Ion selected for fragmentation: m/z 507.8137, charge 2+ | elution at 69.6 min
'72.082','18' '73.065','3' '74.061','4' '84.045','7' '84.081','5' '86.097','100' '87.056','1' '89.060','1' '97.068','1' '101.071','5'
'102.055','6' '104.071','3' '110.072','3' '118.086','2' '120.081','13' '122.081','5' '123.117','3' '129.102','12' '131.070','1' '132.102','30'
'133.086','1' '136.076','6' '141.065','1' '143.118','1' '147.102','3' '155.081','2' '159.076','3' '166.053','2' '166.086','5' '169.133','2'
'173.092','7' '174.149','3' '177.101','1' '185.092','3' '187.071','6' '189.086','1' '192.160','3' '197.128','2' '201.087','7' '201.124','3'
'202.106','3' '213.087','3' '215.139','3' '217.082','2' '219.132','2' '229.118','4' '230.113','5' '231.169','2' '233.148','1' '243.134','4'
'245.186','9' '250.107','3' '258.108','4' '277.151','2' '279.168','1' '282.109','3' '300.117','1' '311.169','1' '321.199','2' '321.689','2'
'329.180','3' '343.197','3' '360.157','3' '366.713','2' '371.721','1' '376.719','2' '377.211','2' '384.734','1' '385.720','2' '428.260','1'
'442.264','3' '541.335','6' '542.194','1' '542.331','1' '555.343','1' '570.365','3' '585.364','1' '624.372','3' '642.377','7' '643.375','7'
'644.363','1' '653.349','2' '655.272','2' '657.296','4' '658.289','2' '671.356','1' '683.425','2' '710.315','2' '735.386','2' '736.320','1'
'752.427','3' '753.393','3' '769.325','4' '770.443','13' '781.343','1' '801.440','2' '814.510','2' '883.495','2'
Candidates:
1. AEKLVTQII 0.99
Modified residues: none | Formula: C46H83N11O14 | Monoisotopic mass: 1013.6121 Da | Error: +0.7 ppm | Intensity explained: 57% | Bond coverage: 7 of 8 | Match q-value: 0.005
Annotated peaks: {"y1": 132.102, "y2": 245.186, "b2": 201.087, "b3": 329.180, "b4": 442.264, "b5": 541.335, "b6": 642.377, "b6(2+)": 321.689, "b7": 770.443, "b7(2+)": 385.720, "y5-H2O": 555.343, "b3-H2O": 311.169, "b6-H2O": 624.372, "b7-H2O": 752.427, "b7-H2O(2+)": 376.719, "b7-NH3(2+)": 377.211, "a2": 173.092, "internal-VT": 201.124, "internal-TQ": 230.113, "internal-TQI": 343.197, "V immonium": 72.082, "T immonium": 74.061, "E-H2O immonium": 84.045, "K-NH3 immonium": 84.081, "L/I immonium": 86.097, "Q immonium": 101.071, "E immonium": 102.055}

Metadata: Sample: Homo sapiens. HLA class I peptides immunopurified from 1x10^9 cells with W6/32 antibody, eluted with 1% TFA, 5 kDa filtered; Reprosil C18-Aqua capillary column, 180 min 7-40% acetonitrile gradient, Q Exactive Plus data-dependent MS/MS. Sample details: strain: HMy2.C1R transfected with HLA-B*40:02; material: B lymphoblastoid cells; extract: HLA class I-bound peptides (W6/32 immunoaffinity, acid elution). Enzyme field: none; sample not digested. These are HCD spectra.